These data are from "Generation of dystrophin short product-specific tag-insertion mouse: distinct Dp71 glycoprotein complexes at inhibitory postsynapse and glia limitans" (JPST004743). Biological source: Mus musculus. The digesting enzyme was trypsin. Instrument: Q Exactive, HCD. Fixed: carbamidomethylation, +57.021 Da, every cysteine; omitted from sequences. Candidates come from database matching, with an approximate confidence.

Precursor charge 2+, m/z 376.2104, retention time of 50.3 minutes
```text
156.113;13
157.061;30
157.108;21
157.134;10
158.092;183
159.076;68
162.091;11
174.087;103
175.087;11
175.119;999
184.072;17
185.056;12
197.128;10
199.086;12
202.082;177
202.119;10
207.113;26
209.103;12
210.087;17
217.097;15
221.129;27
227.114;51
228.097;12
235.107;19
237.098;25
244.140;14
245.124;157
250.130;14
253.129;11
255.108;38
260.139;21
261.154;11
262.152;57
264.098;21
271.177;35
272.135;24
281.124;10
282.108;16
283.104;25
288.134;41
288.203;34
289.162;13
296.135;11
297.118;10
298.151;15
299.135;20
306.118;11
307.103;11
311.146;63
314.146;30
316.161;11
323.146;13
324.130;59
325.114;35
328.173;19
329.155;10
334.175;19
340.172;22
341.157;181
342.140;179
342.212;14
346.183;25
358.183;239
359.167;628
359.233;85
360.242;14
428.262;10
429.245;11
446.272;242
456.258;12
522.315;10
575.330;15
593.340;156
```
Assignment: GTFSALR
Probability correct: 98%
Could also be: none
Elemental formula: C33H54N10O10
Error: +5.1 ppm
Intensity explained: 41%
Cleavages seen: 4 of 6
Protein: Slit homolog 2 protein (Slit2, Q9R1B9)
Neutral mass: 750.406 Da
Order taken from the database: G1-T2, S4-A5
Assignments: {"y1 +R": 175.119, "y2 +L": 288.203, "y4 +SA": 446.272, "y5 +F": 593.340, "b2 +GT": 159.076, "y1-H2O": 157.108, "y1-NH3": 158.092, "y2-NH3": 271.177, "y3-NH3": 342.212, "y4-H2O": 428.262, "y4-NH3": 429.245, "y5-H2O": 575.330, "b3-H2O": 288.134, "internal-FS-CO": 207.113, "internal-FS-H2O": 217.097, "internal-FS": 235.107}